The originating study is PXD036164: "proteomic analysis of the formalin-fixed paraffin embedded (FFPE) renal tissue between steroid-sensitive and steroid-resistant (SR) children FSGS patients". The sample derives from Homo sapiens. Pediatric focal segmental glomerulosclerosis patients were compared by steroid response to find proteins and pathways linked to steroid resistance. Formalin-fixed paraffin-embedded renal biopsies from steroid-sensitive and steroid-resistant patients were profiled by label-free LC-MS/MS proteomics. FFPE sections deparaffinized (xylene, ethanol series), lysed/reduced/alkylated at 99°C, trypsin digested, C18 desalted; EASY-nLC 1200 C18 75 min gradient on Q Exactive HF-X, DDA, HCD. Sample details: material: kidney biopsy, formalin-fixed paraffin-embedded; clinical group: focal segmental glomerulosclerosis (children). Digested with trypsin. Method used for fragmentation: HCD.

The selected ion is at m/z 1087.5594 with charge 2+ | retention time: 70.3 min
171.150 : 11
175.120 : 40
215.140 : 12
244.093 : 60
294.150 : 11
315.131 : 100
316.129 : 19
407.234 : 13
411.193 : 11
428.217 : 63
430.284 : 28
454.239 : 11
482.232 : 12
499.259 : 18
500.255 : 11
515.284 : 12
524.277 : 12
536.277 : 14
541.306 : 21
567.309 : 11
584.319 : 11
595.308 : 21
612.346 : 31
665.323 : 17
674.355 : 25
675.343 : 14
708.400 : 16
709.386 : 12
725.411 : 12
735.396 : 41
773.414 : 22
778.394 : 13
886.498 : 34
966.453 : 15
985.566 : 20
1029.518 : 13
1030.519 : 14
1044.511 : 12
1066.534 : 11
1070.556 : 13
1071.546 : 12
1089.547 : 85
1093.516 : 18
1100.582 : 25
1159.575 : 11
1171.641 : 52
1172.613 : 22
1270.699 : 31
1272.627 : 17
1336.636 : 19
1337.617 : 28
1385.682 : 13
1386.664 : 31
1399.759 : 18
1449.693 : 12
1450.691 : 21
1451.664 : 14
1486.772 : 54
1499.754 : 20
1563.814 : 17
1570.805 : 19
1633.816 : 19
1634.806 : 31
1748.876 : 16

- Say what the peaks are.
  294.150 y(2), 407.234 y(3), 536.277 y(4), 665.323 y(5), 778.394 y(6), 1093.516 y(9), 1449.693 y(12), 1633.816 y(14), 1030.519 y(18)^2+, 244.093 b(2), 315.131 b(3), 428.217 b(4), 541.306 b(5), 612.346 b(6), 725.411 b(7), 1029.518 y(9)-CH4SO, 1385.682 y(12)-CH4SO, 411.193 b(4)-NH3, 524.277 b(5)-NH3, 595.308 b(6)-NH3, 708.400 b(7)-NH3, 1450.691 y(12) iso1, 1634.806 y(14) iso1

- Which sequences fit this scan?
  NEALIALLNEGEELEELM(+15.99)K (99%)